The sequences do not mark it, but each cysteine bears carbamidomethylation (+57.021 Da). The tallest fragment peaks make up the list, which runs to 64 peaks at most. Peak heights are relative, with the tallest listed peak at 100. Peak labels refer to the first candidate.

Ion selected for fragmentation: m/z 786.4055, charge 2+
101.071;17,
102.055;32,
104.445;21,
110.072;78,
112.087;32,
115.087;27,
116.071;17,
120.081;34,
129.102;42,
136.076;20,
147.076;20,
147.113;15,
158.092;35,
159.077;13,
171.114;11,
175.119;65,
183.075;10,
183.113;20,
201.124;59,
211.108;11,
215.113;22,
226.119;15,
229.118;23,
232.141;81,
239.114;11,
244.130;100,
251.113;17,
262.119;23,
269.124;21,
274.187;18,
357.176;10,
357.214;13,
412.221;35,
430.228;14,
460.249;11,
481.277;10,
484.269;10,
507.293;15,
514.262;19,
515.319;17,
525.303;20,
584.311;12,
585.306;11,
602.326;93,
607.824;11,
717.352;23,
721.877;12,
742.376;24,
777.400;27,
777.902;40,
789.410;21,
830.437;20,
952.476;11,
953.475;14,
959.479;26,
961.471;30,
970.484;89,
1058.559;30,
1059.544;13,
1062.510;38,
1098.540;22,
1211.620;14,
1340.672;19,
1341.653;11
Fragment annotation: 175.119 [y1 +R] | 232.141 [y2 +G] | 602.326 [y5 +QLE] | 717.352 [y6 +D] | 830.437 [y7 +I] | 959.479 [y8 +E] | 1058.559 [y9 +V] | 607.824 [y10^2 +R] | 721.877 [y12^2 +VE] | 229.118 [b2 +EV] | 514.262 [b4 +ER] | 742.376 [b6 +VE] | 970.484 [b8 +ID] | 1098.540 [b9 +Q] | 1211.620 [b10 +L] | 1340.672 [b11 +E] | 158.092 [y1-NH3] | 215.113 [y2-NH3] | 584.311 [y5-H2O] | 585.306 [y5-NH3] | 211.108 [b2-H2O] | 952.476 [b8-H2O] | 102.055 [a1] | 201.124 [a2] | 777.400 [prec-H2O^2] | 357.176 [int IDQ] | 101.071 [Q immonium] | 112.087 [R-NH3 immonium] | 777.902 [prec-H2O^2+i]
Peptide candidates:
1. EVERVEIDQLEGR: confident, 99%
Formula: C65H110N20O25
Theoretical neutral mass: 1570.7951 Da
Explained intensity: 52%
Bonds covered: 12 of 12
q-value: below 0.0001
Source protein: Orn/Lys/Arg decarboxylase, major domain protein (L490_0597, A0ABR4RLS0)
Position in protein: 671-683
Species: Bordetella bronchiseptica
Measured neutral mass: 1570.796 Da
Order not shown by the fragments: none

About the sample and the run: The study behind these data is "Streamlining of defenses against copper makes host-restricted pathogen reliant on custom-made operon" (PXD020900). The sample derives from Bordetella bronchiseptica. The study examines how Bordetella species cope with copper excess. Bacteria grown in Stainer-Scholte medium with or without 2 mM CuSO4 were analysed by shotgun proteomics of soluble and insoluble fractions to find copper-induced proteins. French press lysis; ultracentrifugation into soluble and insoluble fractions; short SDS-PAGE stacking, one gel slice per sample, in-gel trypsin digestion; nanoLC C18 500 mm, 170 min gradient; Q Exactive HCD top-15 DDA. Experimental condition: material: cells; medium: Stainer-Scholte medium. The proteins were cleaved with trypsin. The instrument in this experiment was Q Exactive.